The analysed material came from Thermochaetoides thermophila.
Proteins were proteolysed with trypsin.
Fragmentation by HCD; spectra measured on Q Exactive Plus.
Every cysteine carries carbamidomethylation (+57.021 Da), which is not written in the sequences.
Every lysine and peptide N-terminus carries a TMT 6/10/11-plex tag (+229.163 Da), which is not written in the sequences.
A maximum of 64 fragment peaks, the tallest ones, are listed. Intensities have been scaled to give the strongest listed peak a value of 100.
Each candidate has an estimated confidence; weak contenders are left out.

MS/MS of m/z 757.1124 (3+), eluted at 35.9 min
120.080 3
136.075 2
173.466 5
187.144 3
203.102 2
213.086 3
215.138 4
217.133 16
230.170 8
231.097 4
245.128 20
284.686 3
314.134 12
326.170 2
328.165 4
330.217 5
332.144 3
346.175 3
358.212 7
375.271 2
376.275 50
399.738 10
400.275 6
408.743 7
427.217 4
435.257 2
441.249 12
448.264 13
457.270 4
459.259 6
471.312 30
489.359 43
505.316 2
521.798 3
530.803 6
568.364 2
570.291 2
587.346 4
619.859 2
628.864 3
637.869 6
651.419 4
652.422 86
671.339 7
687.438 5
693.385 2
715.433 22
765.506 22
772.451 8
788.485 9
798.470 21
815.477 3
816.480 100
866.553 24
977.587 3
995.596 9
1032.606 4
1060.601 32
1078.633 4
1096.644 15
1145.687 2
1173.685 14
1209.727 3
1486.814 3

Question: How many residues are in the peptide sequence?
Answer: It contains 16 residues.

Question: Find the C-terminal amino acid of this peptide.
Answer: That is lysine (K).

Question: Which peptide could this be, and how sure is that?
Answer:
#1 GLAPFTPFITETIYLK: 0.99

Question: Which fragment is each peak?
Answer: {"b6": 816.48, "y3": 652.42, "y1": 376.28, "y2": 489.36, "b8": 1060.60, "b3": 471.31, "y5": 866.55, "y4": 765.51, "b5": 715.43, "b6-H2O": 798.47, "int(PF)": 245.13, "int(PF-CO)": 217.13, "y7": 1096.64, "b9": 1173.69, "int(TET-H2O)": 314.13, "y6": 995.60, "a6": 788.49, "whole tag": 230.17, "int(PFI)": 358.21, "b2": 400.28, "int(TPFI)": 459.26, "a5": 687.44, "a8": 1032.61, "int(TE)": 231.10, "int(IT)": 215.14, "int(PFT-H2O)": 328.17, "y7-H2O": 1078.63, "int(PFT)": 346.18, "int(IT-CO)": 187.14, "y6-H2O": 977.59, "y8": 1209.73, "b12-H2O": 1486.81, "int(TE-H2O)": 213.09, "int(TET)": 332.14, "immonium F": 120.08, "a9": 1145.69, "immonium Y": 136.08, "int(TE-CO)": 203.10, "b4": 568.36}

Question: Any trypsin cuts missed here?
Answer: Missed sites: 0.

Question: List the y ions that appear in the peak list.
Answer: y1, y2, y3, y4, y5, y6, y7 and y8.

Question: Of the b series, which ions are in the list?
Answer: b2, b3, b4, b5, b6, b8 and b9.